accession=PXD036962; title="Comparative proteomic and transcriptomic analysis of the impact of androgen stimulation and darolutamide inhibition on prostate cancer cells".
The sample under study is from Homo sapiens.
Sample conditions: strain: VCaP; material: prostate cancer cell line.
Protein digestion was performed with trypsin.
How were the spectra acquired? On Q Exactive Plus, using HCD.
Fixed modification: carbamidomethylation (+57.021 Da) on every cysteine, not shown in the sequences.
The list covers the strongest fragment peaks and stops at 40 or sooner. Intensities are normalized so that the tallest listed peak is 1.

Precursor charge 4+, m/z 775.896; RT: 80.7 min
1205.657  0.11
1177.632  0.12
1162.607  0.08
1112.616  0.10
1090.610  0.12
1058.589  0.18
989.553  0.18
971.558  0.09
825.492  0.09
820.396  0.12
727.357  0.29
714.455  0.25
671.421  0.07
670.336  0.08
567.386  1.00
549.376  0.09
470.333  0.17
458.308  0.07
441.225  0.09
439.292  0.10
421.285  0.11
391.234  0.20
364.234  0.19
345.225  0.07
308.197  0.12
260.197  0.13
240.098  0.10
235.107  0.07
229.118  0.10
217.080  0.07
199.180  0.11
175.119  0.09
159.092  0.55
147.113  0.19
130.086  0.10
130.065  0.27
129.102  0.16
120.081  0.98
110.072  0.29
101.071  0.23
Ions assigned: 147.11 -> y1 +K, 260.20 -> y2 +L, 470.33 -> y4 +PL, 567.39 -> y5 +P, 714.46 -> y6 +F, 971.56 -> y8 +EQ, 1058.59 -> y9 +S, 1205.66 -> y10 +F, 364.23 -> b3 +ILH, 670.34 -> b12++, 727.36 -> b13++ +N, 820.40 -> b14++ +W, 129.10 -> y1-H2O, 130.09 -> y1-NH3, 825.49 -> y7-NH3, 199.18 -> a2, 217.08 -> SE internal, 235.11 -> FS internal, 308.20 -> PPL internal, 101.07 -> imm Q, 110.07 -> imm H, 120.08 -> imm F, 159.09 -> imm W
Shortlist:
1. ILHGFKDQVGEDNWQQFSEQFPPLLK [90%]
Mods: none
Molecular formula: C144H210N36O41
Calculated mass: 3099.5454 Da
Bonds covered: 12 of 25
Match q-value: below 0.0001
Species: Homo sapiens
Residues whose order the peaks leave open: I1-H3, G4-D12, E19-Q20, P23-L24